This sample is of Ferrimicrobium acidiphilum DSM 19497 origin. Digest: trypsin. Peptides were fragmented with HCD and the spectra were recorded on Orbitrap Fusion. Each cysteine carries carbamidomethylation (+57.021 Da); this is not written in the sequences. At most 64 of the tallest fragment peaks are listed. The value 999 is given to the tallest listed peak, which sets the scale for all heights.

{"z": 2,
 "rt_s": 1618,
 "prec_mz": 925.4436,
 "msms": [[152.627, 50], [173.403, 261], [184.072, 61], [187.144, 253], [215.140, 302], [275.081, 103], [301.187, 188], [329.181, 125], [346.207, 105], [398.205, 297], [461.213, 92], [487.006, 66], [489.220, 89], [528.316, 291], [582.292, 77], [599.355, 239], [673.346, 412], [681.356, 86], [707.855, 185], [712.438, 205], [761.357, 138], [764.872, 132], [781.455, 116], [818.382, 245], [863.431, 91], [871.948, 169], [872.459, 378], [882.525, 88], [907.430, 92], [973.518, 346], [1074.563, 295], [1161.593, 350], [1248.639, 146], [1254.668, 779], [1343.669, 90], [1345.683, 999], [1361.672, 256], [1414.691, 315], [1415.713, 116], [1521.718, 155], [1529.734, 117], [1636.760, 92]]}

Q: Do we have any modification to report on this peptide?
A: Yes, record oxidation on P5.

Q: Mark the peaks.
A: y9 (872.459); y12 (1161.593); y10 (973.518); b2 (215.140); y11 (1074.563); y6 (528.316); y14 (1361.672); a2 (187.144); y16 2+ (818.382); y7 (599.355); y8 (712.438); y3 (301.187); y15 (1521.718); y13 (1248.639); y15 2+ (761.357); b3 (329.181); NC internal (275.081); y14-H2O (1343.669); b4 (489.220)

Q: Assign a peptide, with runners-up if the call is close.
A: TINCP[Oxidation]SSTTCLAGGLGPK (high, 90%)

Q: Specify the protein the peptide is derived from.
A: Ycf48-like protein (hcf1361, A0A0D8FWB3), residues 282 to 299.

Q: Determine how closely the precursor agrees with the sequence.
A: From the calculated m/z, 925.4428, an error of +0.9 ppm follows.

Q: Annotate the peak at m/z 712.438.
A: The signal at m/z 712.438 corresponds to y8, namely the last 8 residues (LAGGLGPK), charge 1+.

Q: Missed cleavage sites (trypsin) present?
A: None were missed.